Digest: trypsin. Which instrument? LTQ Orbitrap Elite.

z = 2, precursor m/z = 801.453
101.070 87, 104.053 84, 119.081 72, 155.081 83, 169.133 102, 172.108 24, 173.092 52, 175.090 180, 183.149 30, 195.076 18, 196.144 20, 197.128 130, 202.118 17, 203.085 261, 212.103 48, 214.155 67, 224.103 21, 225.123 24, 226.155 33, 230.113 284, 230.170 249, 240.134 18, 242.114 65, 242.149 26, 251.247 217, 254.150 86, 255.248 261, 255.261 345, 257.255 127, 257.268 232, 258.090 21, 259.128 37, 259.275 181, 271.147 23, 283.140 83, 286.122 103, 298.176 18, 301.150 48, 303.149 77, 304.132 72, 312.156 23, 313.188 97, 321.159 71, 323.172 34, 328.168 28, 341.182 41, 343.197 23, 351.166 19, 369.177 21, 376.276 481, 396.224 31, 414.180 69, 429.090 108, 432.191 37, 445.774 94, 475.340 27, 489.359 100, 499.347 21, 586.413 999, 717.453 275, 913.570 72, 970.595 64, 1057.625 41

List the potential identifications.
MATQLSGPVMPIK[TMT6plex] (prob. 0.99)

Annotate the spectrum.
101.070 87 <imm Q>, 104.053 84 <imm M>, 119.081 72 <?>, 155.081 83 <int. GP>, 169.133 102 <int. PV-CO>, 172.108 24 <?>, 173.092 52 <int. AT>, 175.090 180 <a2>, 183.149 30 <?>, 195.076 18 <?>, 196.144 20 <?>, 197.128 130 <int. PV>, 202.118 17 <int. TQ-CO>, 203.085 261 <b2>, 212.103 48 <int. TQ-H2O>, 214.155 67 <int. QL-CO>, 224.103 21 <int. SGP-H2O>, 225.123 24 <?>, 226.155 33 <?>, 230.113 284 <int. TQ>, 230.170 249 <intact tag>, 240.134 18 <?>, 242.114 65 <int. SGP>, 242.149 26 <int. QL>, 251.247 217 <?>, 254.150 86 <int. GPV>, 255.248 261 <?>, 255.261 345 <?>, 257.255 127 <?>, 257.268 232 <?>, 258.090 21 <?>, 259.128 37 <?>, 259.275 181 <?>, 271.147 23 <?>, 283.140 83 <int. ATQ-H2O>, 286.122 103 <b3-H2O>, 298.176 18 <?>, 301.150 48 <int. ATQ>, 303.149 77 <?>, 304.132 72 <b3>, 312.156 23 <?>, 313.188 97 <?>, 321.159 71 <?>, 323.172 34 <?>, 328.168 28 <int. PVM>, 341.182 41 <int. SGPV>, 343.197 23 <int. TQL>, 351.166 19 <?>, 369.177 21 <?>, 376.276 481 <y1>, 396.224 31 <?>, 414.180 69 <b4-H2O>, 429.090 108 <?>, 432.191 37 <b4>, 445.774 94 <?>, 475.340 27 <?>, 489.359 100 <y2>, 499.347 21 <?>, 586.413 999 <y3>, 717.453 275 <y4>, 913.570 72 <y6>, 970.595 64 <y7>, 1057.625 41 <y8>